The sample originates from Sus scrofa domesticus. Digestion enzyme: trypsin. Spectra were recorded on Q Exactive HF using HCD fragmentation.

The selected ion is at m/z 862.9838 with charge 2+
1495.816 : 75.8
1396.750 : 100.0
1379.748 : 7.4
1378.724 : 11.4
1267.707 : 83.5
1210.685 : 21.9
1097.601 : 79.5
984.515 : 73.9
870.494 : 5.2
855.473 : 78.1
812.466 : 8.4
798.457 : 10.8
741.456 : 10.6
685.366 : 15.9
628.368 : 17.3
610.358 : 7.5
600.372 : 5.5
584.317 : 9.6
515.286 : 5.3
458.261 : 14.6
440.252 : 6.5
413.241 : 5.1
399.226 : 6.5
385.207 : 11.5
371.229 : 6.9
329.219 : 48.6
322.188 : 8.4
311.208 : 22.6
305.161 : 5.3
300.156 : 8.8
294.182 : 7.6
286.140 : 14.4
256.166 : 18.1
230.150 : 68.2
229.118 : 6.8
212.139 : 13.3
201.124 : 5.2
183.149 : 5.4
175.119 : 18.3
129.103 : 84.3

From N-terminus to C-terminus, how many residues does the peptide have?
Residues: 15.

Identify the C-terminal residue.
That is arginine (R).

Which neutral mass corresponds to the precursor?
Neutral mass = 2 × (m/z − 1.00728) = 1723.953 Da.

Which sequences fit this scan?
TKVEGLLEGLTYVFR, 99%

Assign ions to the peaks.
175.119 → y1
201.124 → internal-VE-CO
212.139 → b2-H2O
229.118 → internal-VE
230.150 → b2
286.140 → internal-VEG
300.156 → internal-EGL
305.161 → y2-NH3
311.208 → b3-H2O
322.188 → y2
329.219 → b3
371.229 → b7++
399.226 → internal-VEGL
413.241 → internal-EGLL
440.252 → b4-H2O
458.261 → b4
515.286 → b5
584.317 → y4
600.372 → a6
610.358 → b6-H2O
628.368 → b6
685.366 → y5
741.456 → b7
798.457 → y6
812.466 → y14++
855.473 → y7
870.494 → b8
984.515 → y8
1097.601 → y9
1210.685 → y10
1267.707 → y11
1396.750 → y12
1495.816 → y13

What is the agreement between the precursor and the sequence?
Error +1.3 ppm vs. calculated m/z 862.9827.